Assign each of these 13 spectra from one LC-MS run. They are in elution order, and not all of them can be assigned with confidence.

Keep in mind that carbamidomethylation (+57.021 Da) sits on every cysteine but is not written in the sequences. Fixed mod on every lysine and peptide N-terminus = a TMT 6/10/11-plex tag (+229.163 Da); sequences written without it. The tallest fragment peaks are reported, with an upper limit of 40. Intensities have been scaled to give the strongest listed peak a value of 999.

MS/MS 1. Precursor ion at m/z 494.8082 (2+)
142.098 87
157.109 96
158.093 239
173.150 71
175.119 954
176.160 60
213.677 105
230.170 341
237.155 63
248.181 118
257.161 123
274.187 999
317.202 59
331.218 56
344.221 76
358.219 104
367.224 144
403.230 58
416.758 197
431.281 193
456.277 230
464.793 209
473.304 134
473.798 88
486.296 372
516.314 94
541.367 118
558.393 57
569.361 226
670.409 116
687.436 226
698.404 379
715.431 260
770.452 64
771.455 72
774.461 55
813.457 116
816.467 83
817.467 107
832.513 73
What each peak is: 175.119: y1 +R, 274.187: y2 +V, 403.230: y3 +E, 317.202: b1 +S, 157.109: y1-H2O, 158.093: y1-NH3, 257.161: y2-NH3, 230.170: tag ion
Peptide matches:
1. SVAVEVR (35%)
2. other (65%)
Measured neutral mass: 987.602 Da

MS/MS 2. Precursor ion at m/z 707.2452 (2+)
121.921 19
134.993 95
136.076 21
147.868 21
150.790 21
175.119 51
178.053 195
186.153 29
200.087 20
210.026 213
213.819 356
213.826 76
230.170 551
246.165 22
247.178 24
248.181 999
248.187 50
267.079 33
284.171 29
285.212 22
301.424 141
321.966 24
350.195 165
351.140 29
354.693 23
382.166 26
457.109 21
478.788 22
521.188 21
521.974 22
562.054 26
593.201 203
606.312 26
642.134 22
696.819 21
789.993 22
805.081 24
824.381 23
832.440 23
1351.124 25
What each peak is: none
Peptide matches: unassigned
Measured neutral mass: 1412.476 Da

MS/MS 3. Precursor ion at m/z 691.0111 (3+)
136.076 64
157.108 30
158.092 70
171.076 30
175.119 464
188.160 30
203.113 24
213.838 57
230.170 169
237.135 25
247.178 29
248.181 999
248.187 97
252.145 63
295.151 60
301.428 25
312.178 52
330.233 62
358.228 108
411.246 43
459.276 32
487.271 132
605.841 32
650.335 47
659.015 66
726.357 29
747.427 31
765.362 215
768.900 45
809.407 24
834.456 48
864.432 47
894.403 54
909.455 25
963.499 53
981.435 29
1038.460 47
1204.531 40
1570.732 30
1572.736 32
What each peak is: none
Peptide matches: no confident match
Measured neutral mass: 2070.011 Da

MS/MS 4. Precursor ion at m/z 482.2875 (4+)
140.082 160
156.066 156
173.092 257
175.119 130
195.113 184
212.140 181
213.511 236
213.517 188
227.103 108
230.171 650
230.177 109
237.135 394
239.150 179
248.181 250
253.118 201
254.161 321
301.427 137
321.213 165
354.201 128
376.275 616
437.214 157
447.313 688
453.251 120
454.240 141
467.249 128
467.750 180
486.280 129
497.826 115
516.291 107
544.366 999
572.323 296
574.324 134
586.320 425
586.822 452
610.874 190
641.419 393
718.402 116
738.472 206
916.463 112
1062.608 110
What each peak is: 376.275: y1 +K, 447.313: y2 +A, 544.366: y3 +P, 641.419: y4 +P, 321.213: y4^2, 230.171: tag ion
Peptide matches:
1. EPSAKAADGPPAK (80%)
2. other (20%)
Measured neutral mass: 1925.121 Da

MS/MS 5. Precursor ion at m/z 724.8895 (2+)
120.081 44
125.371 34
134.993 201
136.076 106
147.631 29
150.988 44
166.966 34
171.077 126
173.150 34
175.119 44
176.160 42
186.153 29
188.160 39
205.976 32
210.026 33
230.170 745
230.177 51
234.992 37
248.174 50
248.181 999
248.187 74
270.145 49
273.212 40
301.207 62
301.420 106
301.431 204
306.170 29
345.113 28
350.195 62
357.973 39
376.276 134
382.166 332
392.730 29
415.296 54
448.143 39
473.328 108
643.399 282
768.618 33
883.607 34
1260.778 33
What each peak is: none
Peptide matches: no confident match
Measured neutral mass: 1447.764 Da

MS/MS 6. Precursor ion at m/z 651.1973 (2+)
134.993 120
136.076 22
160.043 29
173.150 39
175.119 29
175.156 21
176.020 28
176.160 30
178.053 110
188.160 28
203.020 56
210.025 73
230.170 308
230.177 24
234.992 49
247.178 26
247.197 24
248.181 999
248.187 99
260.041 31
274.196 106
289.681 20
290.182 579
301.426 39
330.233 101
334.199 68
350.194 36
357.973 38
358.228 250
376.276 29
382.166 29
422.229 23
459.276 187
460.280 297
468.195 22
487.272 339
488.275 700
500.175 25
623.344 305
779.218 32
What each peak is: none
Peptide matches: unknown
Measured neutral mass: 1300.380 Da

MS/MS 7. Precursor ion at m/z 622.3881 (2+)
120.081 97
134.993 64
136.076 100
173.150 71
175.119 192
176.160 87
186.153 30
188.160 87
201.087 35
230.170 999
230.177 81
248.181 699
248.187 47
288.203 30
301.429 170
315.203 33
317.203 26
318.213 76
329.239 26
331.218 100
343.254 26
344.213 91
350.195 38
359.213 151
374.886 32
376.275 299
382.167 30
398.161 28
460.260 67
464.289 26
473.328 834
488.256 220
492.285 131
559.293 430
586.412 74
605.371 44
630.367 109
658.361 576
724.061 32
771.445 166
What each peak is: 376.275: y1 +K, 473.328: y2 +P, 586.412: y3 +I, 359.213: b1 +E, 488.256: b2 +E, 559.293: b3 +A, 658.361: b4 +V, 771.445: b5 +I, 331.218: a1, 460.260: a2, 630.367: a4, 201.087: int EA, 230.170: tag ion
Peptide matches:
1. EEAVIPK (80%)
2. other (20%)
Measured neutral mass: 1242.762 Da

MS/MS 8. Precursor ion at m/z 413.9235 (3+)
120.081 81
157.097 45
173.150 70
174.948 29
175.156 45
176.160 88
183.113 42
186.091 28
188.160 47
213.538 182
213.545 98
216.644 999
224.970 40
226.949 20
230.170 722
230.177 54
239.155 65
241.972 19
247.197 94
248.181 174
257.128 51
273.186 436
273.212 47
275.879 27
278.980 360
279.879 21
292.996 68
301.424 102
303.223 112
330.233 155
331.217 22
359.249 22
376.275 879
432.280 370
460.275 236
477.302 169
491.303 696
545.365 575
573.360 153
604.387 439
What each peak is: none
Peptide matches: unknown
Measured neutral mass: 1238.749 Da

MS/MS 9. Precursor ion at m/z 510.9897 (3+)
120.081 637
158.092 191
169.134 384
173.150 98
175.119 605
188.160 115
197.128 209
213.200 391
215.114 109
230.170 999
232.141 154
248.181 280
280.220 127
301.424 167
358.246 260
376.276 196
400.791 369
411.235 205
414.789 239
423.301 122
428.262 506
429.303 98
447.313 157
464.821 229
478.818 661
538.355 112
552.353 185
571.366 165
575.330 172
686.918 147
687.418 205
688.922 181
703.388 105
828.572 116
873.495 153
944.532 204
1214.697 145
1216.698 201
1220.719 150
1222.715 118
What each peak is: 175.119: y1 +R, 703.388: y6, 944.532: y8 +QL, 358.246: b2^2 +KQ, 828.572: b3 +L, 414.789: b3^2, 158.092: y1-NH3, 215.114: y3-NH3^2, 230.170: tag ion
Peptide matches:
1. KQLVSARDR (55%)
2. other (45%)
Measured neutral mass: 1529.947 Da

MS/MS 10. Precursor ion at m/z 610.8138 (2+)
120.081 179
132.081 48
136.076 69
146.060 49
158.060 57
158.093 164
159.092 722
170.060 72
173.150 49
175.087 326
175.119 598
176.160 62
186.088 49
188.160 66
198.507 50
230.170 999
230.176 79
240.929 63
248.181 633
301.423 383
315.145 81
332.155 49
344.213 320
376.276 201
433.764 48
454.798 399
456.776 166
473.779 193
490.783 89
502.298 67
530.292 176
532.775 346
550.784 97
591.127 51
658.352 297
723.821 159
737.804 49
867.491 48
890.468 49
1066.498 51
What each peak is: none
Peptide matches: unknown
Measured neutral mass: 1219.613 Da

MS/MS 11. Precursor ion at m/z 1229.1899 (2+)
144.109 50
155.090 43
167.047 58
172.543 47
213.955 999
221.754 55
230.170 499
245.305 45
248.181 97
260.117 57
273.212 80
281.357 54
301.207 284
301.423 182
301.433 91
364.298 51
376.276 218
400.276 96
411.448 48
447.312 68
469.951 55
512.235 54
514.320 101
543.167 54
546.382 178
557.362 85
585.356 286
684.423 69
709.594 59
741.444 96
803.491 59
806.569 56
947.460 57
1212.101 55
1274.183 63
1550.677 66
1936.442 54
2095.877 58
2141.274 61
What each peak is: 376.276: y1 +K, 447.312: y2 +A, 546.382: y3 +V, 301.207: b1 +A, 400.276: b2 +V, 514.320: b3 +N, 585.356: b4 +A, 684.423: b5 +V, 741.444: b6 +G, 273.212: a1, 557.362: a4, 230.170: tag ion
Peptide matches:
1. AVNAVGVSEPSEISENVVAK (90%)
Elemental formula: C101[13C]8H183N25[15N]2O36 | Protein's organism: Mus musculus | Measured neutral mass: 2456.365 Da | Order taken from the database: V7-V17

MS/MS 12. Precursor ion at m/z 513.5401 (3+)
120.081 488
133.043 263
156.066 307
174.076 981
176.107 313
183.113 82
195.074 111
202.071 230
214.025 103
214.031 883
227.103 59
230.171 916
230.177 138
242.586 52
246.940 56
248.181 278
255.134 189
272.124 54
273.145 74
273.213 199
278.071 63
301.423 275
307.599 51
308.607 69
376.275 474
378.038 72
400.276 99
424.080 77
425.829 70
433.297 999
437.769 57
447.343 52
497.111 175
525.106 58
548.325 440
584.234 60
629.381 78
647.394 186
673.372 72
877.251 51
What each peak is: none
Peptide matches: no peptide assigned
Measured neutral mass: 1537.598 Da

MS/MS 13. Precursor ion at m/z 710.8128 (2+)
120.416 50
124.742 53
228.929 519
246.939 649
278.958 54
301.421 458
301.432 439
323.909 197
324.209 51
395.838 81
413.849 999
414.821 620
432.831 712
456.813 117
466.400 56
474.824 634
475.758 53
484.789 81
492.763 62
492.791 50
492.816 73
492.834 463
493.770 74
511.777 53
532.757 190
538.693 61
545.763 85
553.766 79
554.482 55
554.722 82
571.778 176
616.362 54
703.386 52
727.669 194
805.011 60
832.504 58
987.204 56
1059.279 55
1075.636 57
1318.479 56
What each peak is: none
Peptide matches: unassigned
Measured neutral mass: 1419.611 Da

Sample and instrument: Material from Mus musculus was analysed. Sample details: run type: fraction series; material: hippocampus; time: 12 months of age; extract: RIPA-insoluble fraction (8 M urea, 2% SDS); tmt mix: wild type and N40K transgenic; fraction: 33. Proteins were subjected to digestion with trypsin. How were the spectra acquired? On Q Exactive HF, using HCD.